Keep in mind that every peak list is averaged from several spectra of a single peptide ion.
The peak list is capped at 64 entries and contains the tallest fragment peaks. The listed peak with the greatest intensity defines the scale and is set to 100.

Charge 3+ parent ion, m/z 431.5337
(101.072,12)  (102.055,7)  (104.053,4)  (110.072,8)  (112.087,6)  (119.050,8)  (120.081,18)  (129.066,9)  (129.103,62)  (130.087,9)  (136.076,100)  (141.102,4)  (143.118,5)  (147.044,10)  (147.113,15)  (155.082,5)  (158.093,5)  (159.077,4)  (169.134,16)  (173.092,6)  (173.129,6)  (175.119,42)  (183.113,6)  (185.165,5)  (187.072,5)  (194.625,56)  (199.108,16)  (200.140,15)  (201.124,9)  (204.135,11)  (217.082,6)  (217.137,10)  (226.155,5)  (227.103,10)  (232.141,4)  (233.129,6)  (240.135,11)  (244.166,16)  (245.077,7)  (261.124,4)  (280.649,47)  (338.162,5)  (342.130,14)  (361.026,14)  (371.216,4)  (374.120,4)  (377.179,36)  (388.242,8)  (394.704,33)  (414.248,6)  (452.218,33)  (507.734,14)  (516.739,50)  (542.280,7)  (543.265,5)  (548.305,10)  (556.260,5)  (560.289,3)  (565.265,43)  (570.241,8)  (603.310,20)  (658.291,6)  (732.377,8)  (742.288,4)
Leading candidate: YPEDLDGDGRR, probability 99%
Elemental formula: C53H81N17O21; Matched intensity: 62%; Bonds covered: 8 of 10; Order taken from the database: G7-D8, G9-R10
Annotation:
* 175.119 = y(1) +R
* 388.242 = y(3) +GR
* 194.625 = y(3)^2
* 560.289 = y(5) +GD
* 280.649 = y(5)^2
* 338.162 = y(6)^2 +D
* 394.704 = y(7)^2 +L
* 452.218 = y(8)^2 +D
* 516.739 = y(9)^2 +E
* 565.265 = y(10)^2 +P
* 377.179 = y(10)^3
* 261.124 = b(2) +YP
* 158.093 = y(1)-17
* 371.216 = y(3)-17
* 542.280 = y(5)-18
* 543.265 = y(5)-17
* 658.291 = y(6)-17
* 507.734 = y(9)-18^2
* 556.260 = y(10)-18^2
* 233.129 = a(2)
* 199.108 = internal-PE-28
* 217.082 = internal-ED-28
* 227.103 = internal-PE
* 245.077 = internal-ED
* 342.130 = internal-PED
* 570.241 = internal-PEDLD
* 102.055 = imm E
* 112.087 = imm R-17
* 136.076 = imm Y

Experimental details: Sample from Escherichia coli. Peptides were fragmented with HCD.